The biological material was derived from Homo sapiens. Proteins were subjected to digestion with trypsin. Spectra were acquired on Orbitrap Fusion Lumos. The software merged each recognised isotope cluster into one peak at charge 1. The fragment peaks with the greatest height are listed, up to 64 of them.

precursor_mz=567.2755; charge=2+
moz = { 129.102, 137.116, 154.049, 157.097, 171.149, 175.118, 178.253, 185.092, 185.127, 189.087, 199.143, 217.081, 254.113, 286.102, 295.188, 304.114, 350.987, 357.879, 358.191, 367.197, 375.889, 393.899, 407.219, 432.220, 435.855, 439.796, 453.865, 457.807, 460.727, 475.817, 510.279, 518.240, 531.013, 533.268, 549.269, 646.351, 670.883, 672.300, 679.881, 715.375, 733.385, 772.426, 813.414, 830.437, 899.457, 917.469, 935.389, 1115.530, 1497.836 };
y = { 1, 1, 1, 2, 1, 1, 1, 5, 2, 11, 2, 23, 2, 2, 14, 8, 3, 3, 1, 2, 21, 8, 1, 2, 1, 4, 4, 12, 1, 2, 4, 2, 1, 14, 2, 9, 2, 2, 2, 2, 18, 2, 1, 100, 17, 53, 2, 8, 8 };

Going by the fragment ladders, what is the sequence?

Taking the precursor at m/z 567.2755 with its charge of 2+, we get a neutral mass of 1132.536 Da.

The y series goes from the C-terminus, and its starting value is water plus a proton (19.018):
y1 175.118: +156.100 = R
y3 432.220: +257.102 = tentatively A + W, or C(+57.02) + P, or E + Q, order unknown
y4 533.268: +101.048 = T
y5 646.351: +113.083 = L/I
y6 733.385: +87.034 = S
y7 830.437: +97.052 = P
y8 917.469: +87.032 = S
Gap between the last y ion and the whole peptide (MH+): 216.07 = tentatively D + T, or E + S, order unknown

b ladder as read from the N-terminus, with a proton (1.007) as the base:
b2 217.081: +216.074 = tentatively D + T, or E + S, order unknown
b3 304.114: +87.033 = S

Partial sequence: <gap 216.074>SPSLT<gap 257.102>R. Mass does not tell L from I, so L stands for either.

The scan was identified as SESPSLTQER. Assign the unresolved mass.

The gap of 216.074 is SE, calculated 216.075.
The gap of 257.102 is QE, calculated 257.101.
Its calculated mass is 1132.536 Da, and the precursor gives 1132.536.

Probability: 99%
Peak identities:
internal-SP-CO 157.097
y1+ 175.118
internal-SP 185.092
a2+ 189.087
b2+ 217.081
b3-H2O+ 286.102
b3+ 304.114
y6-H2O++ 358.191
y6++ 367.197
y3+ 432.220
y4+ 533.268
y5+ 646.351
y6-H2O+ 715.375
y6+ 733.385
y7-NH3+ 813.414
y7+ 830.437
y8-H2O+ 899.457
y8+ 917.469